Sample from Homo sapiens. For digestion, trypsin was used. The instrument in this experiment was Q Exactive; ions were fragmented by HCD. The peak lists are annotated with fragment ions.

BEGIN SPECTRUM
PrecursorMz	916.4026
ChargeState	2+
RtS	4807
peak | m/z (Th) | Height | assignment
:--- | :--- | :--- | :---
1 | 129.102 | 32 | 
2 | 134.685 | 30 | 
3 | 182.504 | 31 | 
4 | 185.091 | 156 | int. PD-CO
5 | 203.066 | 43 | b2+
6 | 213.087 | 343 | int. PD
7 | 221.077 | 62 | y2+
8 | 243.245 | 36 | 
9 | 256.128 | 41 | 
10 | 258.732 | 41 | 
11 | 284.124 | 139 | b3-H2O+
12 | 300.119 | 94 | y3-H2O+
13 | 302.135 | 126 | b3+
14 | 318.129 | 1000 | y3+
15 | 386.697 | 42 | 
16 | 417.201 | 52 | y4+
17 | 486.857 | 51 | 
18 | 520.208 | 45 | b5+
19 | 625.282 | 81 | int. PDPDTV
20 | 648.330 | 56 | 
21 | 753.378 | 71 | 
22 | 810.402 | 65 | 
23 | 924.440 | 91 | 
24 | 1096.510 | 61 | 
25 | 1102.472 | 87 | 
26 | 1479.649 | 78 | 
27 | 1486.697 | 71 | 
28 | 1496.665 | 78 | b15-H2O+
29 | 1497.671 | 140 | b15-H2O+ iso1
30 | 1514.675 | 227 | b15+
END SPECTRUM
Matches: {"DSVMSANGKPDPDTVPDS": "highly likely"}
PTMs: none
Molecular formula: C74H118N20O32S
Calculated mass: 1830.7942 Da
Precursor mass error: -1.9 ppm
From protein: Large ribosomal subunit protein uL10m (MRPL10, Q7Z7H8)
Observed mass: 1830.791 Da
Order taken from the database: D1-S2, M4-S5, A6-T14, D17-S18